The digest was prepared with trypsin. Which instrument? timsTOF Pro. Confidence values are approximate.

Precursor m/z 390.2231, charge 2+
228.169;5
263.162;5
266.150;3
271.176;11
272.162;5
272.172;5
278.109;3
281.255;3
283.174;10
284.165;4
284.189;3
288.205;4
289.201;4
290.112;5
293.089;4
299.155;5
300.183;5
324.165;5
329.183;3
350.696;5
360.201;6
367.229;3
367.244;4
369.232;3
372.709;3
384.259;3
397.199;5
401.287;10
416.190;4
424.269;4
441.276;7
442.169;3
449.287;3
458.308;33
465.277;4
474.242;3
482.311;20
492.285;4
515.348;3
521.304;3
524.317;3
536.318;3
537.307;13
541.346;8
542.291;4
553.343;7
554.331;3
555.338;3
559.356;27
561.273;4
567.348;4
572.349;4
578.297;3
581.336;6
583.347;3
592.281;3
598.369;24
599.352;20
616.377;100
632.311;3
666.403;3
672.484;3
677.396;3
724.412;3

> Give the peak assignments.
271.176,y2-NH3
272.162,int TGL
288.205,y2
300.183,y6-NH3^2+
329.183,int GTGL
384.259,y3-NH3
401.287,y3
458.308,y4
541.346,y5-H2O
559.356,y5
598.369,y6-H2O
599.352,y6-NH3
616.377,y6

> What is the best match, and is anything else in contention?
YGTGLLR (confidence 0.99)